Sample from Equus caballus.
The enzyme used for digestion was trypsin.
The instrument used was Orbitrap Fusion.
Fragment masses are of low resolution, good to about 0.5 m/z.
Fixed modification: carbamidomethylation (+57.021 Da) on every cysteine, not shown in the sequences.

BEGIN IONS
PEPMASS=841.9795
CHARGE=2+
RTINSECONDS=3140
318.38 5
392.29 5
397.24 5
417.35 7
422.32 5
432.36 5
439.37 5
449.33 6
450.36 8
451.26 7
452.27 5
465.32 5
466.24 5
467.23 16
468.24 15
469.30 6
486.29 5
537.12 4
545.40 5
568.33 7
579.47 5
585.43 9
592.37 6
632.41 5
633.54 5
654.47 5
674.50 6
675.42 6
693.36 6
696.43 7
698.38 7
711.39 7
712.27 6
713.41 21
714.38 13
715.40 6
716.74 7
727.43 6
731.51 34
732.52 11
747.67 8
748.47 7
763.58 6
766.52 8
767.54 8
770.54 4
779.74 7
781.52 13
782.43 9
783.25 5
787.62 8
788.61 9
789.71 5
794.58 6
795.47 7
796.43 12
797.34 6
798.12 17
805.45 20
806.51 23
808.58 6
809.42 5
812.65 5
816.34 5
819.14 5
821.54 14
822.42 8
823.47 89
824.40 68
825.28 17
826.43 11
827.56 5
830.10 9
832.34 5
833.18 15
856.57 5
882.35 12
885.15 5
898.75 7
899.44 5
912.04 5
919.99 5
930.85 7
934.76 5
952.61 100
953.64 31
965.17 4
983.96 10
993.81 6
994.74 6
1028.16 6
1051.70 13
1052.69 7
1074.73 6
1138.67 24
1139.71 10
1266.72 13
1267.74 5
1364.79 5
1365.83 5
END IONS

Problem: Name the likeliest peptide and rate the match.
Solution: GIFVQSVLPYFIATK
Reliability: very strong, 99%

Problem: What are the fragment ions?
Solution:
ion	m/z
b4	417.35
y4	432.36
b5	545.40
y5	579.47
b6	632.41
b7-H2O	713.41
b7	731.51
b7 isotope	732.52
y7-H2O	821.54
prec-H2O++	833.18
y8	952.61
y8 isotope	953.64
y9	1051.70
y9 isotope	1052.69
y10	1138.67
y10 isotope	1139.71
y11	1266.72
y11 isotope	1267.74
b12	1364.79

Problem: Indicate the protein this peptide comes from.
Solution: Very-long-chain 3-oxoacyl-CoA reductase (HSD17B12, A0A9L0SMX9), residues 200 to 214.